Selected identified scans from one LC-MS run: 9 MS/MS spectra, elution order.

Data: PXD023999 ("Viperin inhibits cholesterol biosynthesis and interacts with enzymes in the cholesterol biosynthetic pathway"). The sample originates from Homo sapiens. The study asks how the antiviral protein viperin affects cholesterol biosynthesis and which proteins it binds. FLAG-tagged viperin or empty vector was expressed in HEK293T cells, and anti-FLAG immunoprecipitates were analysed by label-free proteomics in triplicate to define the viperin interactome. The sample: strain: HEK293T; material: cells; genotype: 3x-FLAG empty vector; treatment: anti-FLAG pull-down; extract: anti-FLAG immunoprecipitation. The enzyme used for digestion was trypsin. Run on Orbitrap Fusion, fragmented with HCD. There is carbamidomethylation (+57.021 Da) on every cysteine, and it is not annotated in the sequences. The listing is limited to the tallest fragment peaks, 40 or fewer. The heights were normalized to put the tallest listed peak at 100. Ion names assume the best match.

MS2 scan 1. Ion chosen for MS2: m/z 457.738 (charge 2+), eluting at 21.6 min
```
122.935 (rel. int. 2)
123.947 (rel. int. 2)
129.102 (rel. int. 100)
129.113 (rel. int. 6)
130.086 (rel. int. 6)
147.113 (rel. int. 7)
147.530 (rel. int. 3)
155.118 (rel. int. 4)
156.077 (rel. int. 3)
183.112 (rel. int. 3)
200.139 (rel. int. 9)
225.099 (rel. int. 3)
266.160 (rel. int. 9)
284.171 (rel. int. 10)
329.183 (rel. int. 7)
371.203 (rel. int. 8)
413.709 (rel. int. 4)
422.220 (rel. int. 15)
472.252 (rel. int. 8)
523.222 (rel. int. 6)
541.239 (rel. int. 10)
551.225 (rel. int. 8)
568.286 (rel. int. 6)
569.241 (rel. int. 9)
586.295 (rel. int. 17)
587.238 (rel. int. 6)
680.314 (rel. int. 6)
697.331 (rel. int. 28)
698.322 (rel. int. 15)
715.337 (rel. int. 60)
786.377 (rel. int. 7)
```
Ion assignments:
147.11	y1 +K
284.17	y2 +H
371.20	y3 +S
472.25	y4 +T
586.30	y5 +N
715.34	y6 +E
422.22	y7++ +K
200.14	b2 +AK
329.18	b3 +E
129.10	y1-H2O
130.09	y1-NH3
266.16	y2-H2O
568.29	y5-H2O
697.33	y6-H2O
413.71	y7-NH3++
183.11	b2-NH3
225.10	int. SH
Sequence: AKENTSHK
Confidence: 99%
Next best: none
Protein match: Structural maintenance of chromosomes protein 1A (SMC1A, Q14683)
Location: 301-308
Organism: Homo sapiens

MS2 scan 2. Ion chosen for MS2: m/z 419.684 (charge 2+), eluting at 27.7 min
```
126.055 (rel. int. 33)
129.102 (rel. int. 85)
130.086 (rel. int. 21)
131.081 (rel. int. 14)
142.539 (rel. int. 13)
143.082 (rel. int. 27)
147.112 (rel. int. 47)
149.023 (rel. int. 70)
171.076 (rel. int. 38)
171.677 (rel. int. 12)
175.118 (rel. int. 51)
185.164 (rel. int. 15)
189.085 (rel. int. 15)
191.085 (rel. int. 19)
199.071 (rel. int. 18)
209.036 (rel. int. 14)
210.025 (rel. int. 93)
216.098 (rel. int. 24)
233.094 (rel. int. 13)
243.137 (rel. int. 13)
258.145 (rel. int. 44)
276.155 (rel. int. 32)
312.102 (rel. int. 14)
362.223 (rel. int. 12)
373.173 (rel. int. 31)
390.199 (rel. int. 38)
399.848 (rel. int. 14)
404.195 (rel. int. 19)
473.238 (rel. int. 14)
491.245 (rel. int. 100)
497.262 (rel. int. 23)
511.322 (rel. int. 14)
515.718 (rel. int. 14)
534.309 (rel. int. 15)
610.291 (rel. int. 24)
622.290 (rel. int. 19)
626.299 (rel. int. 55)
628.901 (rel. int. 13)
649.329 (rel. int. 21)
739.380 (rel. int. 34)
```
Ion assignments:
147.11	y1 +K
276.16	y2 +E
390.20	y3 +N
491.25	y4 +T
622.29	y5 +M
129.10	y1-H2O
130.09	y1-NH3
258.15	y2-H2O
373.17	y3-NH3
473.24	y4-H2O
199.07	b2-H2O
189.09	a2
Sequence: ESMTNEK
Confidence: 99%
Next best: none
Protein match: Proliferation marker protein Ki-67 (MKI67, P46013)
Location: 1725-1731
Organism: Homo sapiens

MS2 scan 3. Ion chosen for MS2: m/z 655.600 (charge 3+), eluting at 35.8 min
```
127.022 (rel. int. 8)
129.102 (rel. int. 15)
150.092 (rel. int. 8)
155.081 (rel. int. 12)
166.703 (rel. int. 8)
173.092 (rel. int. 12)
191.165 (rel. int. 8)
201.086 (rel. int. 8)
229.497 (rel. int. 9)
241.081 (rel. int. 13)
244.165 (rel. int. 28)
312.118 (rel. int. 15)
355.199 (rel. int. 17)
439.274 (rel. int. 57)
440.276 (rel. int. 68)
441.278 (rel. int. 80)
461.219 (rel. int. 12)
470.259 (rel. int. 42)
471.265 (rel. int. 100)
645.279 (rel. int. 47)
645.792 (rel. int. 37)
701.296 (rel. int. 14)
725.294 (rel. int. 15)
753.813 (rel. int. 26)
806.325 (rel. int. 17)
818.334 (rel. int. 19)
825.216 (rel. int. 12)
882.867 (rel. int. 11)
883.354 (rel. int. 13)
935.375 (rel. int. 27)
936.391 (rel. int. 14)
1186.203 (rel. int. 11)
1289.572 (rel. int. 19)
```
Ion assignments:
244.17	y2 +PK
461.22	y4 +GC
806.33	y7 +SEE
935.38	y8 +E
1289.57	y11 +PEK
645.28	y11++
725.29	y12++ +C
753.81	y13++ +G
818.33	y14++ +E
882.87	y15++ +E
201.09	b2 +EA
129.10	y1-H2O
701.30	y6-H2O
312.12	b3-H2O
173.09	a2
355.20	int. PEK
Sequence: EAEEGCPEKESEEGCPK
Confidence: 99%
Next best: none
Protein match: 17S U2 SnRNP complex component HTATSF1 (HTATSF1, O43719)
Location: 457-473
Organism: Homo sapiens

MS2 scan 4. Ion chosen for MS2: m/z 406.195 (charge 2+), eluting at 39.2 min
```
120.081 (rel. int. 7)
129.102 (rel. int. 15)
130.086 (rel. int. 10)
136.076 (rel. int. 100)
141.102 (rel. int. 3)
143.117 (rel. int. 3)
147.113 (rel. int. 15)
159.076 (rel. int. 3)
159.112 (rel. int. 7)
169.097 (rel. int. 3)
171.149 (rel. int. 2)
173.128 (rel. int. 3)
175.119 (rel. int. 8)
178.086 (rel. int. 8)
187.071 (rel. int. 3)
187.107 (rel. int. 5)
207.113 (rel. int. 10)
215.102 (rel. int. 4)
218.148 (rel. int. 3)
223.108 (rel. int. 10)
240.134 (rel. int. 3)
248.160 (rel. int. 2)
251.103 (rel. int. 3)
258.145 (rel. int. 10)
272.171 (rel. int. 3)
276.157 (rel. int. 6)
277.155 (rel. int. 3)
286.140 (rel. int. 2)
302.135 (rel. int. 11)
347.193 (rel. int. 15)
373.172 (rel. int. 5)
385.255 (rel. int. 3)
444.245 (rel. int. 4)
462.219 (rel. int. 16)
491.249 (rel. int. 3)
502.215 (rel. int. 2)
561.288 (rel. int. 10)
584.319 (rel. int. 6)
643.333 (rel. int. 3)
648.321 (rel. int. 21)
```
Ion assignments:
147.11	y1 +K
276.16	y2 +E
347.19	y3 +A
462.22	y4 +D
561.29	y5 +V
648.32	y6 +S
251.10	b2 +YS
129.10	y1-H2O
130.09	y1-NH3
258.15	y2-H2O
223.11	a2
159.08	int. DA-CO
159.11	int. SV-CO
169.10	int. SV-H2O
187.07	int. DA
187.11	int. SV
215.10	int. VD
286.14	int. VDA
302.14	int. SVD
373.17	int. SVDA
136.08	imm Y
Sequence: YSVDAEK
Confidence: 99%
Next best: none
Protein match: Cohesin subunit SA-2 (STAG2, Q8N3U4)
Location: 578-584
Organism: Homo sapiens

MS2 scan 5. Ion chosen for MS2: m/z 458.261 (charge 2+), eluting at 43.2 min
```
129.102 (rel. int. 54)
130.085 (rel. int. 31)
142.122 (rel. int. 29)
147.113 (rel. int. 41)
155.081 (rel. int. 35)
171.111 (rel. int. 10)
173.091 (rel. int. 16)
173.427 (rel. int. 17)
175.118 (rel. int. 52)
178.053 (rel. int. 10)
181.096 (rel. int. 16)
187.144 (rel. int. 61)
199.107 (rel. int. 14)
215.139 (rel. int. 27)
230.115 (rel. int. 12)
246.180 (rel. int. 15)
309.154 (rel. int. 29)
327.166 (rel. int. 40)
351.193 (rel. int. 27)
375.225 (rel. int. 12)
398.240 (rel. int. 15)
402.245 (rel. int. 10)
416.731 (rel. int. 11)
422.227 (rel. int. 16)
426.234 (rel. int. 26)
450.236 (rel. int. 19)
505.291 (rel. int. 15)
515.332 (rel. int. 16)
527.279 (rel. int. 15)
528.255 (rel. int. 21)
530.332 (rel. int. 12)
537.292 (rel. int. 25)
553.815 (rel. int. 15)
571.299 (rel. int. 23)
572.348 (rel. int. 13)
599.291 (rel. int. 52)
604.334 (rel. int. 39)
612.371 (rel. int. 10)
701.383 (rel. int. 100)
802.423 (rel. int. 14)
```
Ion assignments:
147.11	y1 +K
375.23	y3 +VE
604.33	y5 +TQ
701.38	y6 +P
351.19	y6++
802.42	y7 +T
215.14	b2 +IT
129.10	y1-H2O
130.09	y1-NH3
187.14	a2
309.15	int. PTQ-H2O
327.17	int. PTQ
426.23	int. PTQV
Sequence: ITPTQVEK
Confidence: 98%
Next best: none
Protein match: DNA-directed RNA polymerase III subunit RPC1 (POLR3A, O14802)
Location: 1006-1013
Organism: Homo sapiens

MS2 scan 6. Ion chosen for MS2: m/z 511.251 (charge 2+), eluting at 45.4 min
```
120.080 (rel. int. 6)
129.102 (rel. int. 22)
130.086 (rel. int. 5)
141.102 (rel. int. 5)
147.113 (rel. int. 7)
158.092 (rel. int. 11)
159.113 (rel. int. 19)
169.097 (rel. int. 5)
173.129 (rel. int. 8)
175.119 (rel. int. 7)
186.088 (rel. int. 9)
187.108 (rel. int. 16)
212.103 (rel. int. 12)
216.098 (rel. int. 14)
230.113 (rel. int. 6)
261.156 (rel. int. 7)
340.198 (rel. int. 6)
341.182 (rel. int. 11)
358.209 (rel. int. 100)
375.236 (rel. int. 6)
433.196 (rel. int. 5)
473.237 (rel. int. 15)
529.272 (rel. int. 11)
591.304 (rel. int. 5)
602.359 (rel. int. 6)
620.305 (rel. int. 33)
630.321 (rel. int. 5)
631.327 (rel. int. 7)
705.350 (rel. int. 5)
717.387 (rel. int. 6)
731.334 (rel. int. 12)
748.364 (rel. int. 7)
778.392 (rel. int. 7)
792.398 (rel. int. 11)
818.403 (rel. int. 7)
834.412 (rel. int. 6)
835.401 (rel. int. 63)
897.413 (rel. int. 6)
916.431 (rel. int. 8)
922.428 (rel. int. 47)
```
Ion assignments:
147.11	y1 +K
261.16	y2 +N
358.21	y3 +P
473.24	y4 +D
620.31	y5 +F
748.36	y6 +Q
835.40	y7 +S
922.43	y8 +S
187.11	b2 +VS
129.10	y1-H2O
130.09	y1-NH3
340.20	y3-H2O
341.18	y3-NH3
731.33	y6-NH3
169.10	b2-H2O
159.11	a2
212.10	int. PN
216.10	int. SQ
120.08	imm F
Sequence: VSSQFDPNK
Confidence: 99%
Next best: none
Protein match: Exosome complex component 10 (EXOSC10, Q01780)
Location: 836-844
Organism: Homo sapiens

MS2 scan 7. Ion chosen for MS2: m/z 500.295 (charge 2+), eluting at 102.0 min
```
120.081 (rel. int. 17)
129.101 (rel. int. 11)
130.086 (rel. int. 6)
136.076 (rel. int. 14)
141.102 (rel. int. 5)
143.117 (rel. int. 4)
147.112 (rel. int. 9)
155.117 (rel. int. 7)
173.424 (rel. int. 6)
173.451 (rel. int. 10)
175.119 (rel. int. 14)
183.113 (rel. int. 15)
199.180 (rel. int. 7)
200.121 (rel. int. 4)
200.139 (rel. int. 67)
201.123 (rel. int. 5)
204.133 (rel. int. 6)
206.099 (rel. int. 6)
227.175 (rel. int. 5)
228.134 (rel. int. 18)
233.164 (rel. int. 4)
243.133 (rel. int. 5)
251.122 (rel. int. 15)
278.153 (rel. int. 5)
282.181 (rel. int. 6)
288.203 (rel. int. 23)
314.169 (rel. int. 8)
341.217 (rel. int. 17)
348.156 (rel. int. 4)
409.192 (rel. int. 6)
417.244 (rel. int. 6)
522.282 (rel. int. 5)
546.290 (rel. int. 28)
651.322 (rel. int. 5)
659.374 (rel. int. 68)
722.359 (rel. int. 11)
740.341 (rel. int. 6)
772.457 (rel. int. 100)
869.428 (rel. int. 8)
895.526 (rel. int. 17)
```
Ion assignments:
175.12	y1 +R
288.20	y2 +I
417.24	y3 +E
546.29	y4 +E
659.37	y5 +L
772.46	y6 +L
228.13	b2 +NL
341.22	b3 +L
200.14	a2
199.18	int. LL-CO
227.18	int. LL
243.13	int. LE
Sequence: NLLLEEIR
Confidence: 99%
Next best: none
Protein match: ATPase family AAA domain-containing protein 5 (ATAD5, Q96QE3)
Location: 945-952
Organism: Homo sapiens

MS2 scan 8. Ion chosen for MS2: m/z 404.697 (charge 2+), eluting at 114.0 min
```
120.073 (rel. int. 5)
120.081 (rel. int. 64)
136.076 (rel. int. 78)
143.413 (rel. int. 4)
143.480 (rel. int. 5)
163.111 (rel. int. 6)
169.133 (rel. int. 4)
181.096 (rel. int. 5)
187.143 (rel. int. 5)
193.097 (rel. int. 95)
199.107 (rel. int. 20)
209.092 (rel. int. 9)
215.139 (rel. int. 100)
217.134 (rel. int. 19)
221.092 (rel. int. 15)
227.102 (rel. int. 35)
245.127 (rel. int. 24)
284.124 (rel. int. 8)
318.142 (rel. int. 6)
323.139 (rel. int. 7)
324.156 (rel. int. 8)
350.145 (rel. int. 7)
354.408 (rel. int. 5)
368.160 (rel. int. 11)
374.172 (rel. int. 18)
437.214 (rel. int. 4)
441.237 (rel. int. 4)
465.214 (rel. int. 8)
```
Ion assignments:
465.21	y4
215.14	b2 +LT
187.14	a2
Sequence: LTEASCK
Confidence: 90%
Next best: none
Protein match: NACHT, LRR and PYD domains-containing protein 7 (NLRP7, Q8WX94)
Location: 830-836
Organism: Homo sapiens

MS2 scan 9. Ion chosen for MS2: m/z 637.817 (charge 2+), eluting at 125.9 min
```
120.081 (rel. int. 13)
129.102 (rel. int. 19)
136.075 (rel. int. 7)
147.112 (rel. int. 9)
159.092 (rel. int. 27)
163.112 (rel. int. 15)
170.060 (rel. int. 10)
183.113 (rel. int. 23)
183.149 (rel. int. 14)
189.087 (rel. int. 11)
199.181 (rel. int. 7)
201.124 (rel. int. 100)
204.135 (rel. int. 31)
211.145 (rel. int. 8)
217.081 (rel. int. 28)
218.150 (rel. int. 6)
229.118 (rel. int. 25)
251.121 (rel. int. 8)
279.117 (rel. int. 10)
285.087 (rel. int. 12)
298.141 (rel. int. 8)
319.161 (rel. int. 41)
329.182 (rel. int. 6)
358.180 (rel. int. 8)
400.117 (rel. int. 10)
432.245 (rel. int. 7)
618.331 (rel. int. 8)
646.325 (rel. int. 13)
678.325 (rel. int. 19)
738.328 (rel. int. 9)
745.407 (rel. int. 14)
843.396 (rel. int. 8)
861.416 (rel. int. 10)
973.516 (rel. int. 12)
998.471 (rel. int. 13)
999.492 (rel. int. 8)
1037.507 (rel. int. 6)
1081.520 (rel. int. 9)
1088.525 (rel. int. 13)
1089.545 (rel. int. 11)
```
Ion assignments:
147.11	y1 +K
218.15	y2 +A
745.41	y7
973.52	y9 +DI
129.10	y1-H2O
201.12	y2-NH3
329.18	y3-H2O
159.09	imm W
Sequence: WDDIADLVEAK
Confidence: 90%
Next best: none
Protein match: Katanin p60 ATPase-containing subunit A1 (KATNA1, O75449)
Location: 208-218
Organism: Homo sapiens